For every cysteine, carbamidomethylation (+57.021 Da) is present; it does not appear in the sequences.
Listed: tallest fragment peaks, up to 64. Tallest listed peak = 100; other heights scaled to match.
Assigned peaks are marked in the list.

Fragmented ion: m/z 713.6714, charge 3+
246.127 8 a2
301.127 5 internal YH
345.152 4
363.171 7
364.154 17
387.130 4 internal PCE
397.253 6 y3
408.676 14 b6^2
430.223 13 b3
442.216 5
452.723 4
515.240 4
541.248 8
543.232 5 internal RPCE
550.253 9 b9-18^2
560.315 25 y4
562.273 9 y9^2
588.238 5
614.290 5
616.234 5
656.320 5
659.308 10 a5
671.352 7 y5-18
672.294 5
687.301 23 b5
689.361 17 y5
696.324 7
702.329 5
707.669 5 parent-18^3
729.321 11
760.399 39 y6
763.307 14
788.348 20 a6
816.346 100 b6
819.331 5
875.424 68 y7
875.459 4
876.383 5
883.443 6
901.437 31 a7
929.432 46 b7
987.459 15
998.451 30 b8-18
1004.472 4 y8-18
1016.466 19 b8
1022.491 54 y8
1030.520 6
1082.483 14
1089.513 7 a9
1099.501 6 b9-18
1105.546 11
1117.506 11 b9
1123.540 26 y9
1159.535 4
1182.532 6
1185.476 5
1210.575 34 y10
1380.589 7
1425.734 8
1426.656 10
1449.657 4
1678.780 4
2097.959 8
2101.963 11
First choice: CLRPCEISTFDAEYHLK 99%
Mods: only the fixed ones; Explained intensity: 73%; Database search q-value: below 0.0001; Observed mass: 2137.992 Da; Order taken from the database: C1-R3, P4-C5, H15-K17

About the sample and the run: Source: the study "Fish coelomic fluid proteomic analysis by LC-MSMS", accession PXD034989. Protease: trypsin. These spectra were measured on timsTOF Pro.